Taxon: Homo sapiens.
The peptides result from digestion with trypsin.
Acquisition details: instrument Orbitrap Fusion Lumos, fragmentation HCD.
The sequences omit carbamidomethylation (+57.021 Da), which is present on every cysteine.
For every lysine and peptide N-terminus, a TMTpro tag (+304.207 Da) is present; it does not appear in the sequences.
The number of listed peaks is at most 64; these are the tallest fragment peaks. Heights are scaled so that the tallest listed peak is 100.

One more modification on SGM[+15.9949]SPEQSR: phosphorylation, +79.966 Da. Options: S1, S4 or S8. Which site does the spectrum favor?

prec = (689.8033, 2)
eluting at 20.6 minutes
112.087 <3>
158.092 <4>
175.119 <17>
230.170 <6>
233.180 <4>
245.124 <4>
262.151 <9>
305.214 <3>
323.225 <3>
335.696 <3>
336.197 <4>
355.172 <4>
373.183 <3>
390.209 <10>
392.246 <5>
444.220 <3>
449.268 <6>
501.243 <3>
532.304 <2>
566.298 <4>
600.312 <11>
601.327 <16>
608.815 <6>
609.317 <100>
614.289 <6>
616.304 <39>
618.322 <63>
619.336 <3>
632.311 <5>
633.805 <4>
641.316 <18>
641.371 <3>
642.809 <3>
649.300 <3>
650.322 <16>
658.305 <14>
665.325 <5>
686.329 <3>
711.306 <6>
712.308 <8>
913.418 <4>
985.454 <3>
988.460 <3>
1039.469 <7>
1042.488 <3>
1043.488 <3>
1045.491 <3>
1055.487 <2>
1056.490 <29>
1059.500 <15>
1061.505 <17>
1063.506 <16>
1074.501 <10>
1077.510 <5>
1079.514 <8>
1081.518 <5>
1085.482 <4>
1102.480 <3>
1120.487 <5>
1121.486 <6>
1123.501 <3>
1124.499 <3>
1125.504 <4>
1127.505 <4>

The modified site is S4, giving SGM[+15.9949]S[+79.9663]PEQSR. With the modification on S4 there is a fit to b1 at 392.246 and b2 at 449.268; with it on S1 there is not. Fits S4, not S8: y2 at 262.151, y3 at 390.209 and y5 at 616.304.

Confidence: 0.99
Matched peaks:
m/z 175.12: y1
m/z 262.15: y2
m/z 390.21: y3
m/z 616.30: y5
m/z 392.25: b1
m/z 449.27: b2
m/z 158.09: y1-NH3
m/z 245.12: y2-NH3
m/z 373.18: y3-NH3
m/z 501.24: y4-H2O
m/z 532.30: b3-CH4SO
m/z 665.33: b4-H3PO4
m/z 112.09: R-NH3 immonium
m/z 305.21: tag ion